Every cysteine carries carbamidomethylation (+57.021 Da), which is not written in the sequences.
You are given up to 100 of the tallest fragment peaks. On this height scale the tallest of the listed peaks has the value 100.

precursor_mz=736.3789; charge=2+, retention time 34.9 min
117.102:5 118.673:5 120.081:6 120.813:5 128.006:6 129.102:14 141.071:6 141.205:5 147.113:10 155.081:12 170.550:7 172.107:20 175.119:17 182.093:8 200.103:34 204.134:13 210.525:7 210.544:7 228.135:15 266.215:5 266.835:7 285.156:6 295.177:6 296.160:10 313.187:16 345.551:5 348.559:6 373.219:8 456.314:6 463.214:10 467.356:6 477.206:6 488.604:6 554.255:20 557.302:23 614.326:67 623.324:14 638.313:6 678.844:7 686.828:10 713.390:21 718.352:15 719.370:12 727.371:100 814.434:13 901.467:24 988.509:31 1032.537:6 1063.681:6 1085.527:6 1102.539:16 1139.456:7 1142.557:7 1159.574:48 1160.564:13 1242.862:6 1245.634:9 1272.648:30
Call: QALGNSSTVGPSPTR
P(correct): 0.99
Modified residues: none
Monoisotopic mass: 1470.7427 Da
Error: +0.4 ppm
Share of listed intensity explained: 66%
Neutral mass: 1470.743 Da
Residues the ladder does not order: Q1-A2, P11-S12, P13-T14
Explained peaks: y1 (175.119) | y3 (373.219) | y5 (557.302) | y6 (614.326) | y7 (713.390) | y8 (814.434) | y9 (901.467) | y10 (988.509) | y11 (1102.539) | y12 (1159.574) | y13 (1272.648) | b2 (200.103) | b3 (313.187) | y11-NH3 (1085.527) | y12-NH3 (1142.557) | b2-H2O (182.093) | b3-H2O (295.177) | b3-NH3 (296.160) | b6-NH3 (554.255) | a2 (172.107) | parent-H2O++ (727.371) | int GP (155.081) | int LGN (285.156)

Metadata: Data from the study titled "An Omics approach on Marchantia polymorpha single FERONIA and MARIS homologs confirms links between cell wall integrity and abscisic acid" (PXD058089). Sample organism: Marchantia polymorpha. Recorded for this sample: run type: fraction series; material: thallus with rhizoids; pooled conditions: Tak-1, Tak-2, Mpfer-1, Mpmri-1; extract: strong cation exchange fractionation; fraction: SCX fraction 5. Digestion was done with trypsin. Tandem mass spectra were obtained on Q Exactive Plus by means of HCD fragmentation.